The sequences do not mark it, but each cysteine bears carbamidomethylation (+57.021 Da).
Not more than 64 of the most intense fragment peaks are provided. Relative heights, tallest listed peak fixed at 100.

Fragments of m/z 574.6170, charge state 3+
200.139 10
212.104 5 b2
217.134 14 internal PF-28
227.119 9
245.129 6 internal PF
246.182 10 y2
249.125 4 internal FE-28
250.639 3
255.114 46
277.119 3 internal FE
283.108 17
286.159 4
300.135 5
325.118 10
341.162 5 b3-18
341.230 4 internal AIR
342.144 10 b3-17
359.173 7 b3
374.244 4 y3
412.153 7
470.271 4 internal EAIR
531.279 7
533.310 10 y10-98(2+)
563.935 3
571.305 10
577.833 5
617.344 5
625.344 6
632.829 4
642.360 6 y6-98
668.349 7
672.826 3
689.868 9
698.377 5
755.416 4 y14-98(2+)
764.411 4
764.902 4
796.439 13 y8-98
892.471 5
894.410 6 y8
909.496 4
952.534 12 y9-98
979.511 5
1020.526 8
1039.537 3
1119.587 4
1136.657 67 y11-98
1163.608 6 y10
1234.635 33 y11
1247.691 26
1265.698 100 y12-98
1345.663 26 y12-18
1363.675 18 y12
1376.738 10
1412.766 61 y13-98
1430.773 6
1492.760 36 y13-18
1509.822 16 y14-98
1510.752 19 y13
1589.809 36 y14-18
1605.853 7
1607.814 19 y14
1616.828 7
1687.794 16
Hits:
1. NPFEAIRPGS(+79.97)AQQVK (0.99)
Modifications: phosphorylation on S10 | Elemental formula: C72H117N22O25P | Monoisotopic mass: 1720.8298 Da | Precursor mass error: -0.4 ppm | Explained intensity: 67% | Bonds covered: 8 of 14 | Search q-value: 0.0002 | Measured neutral mass: 1720.829 Da | Order not fixed by the main ion series: I6-R7, P8-Q12, V14-K15

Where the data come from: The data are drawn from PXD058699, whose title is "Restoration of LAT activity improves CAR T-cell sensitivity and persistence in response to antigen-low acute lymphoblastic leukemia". Sample source (organism): Homo sapiens. Peptides were produced with trypsin as the protease. Run on Q Exactive HF-X. Fragment m/z values are singly charged equivalents where a charge could be assigned, and as recorded otherwise.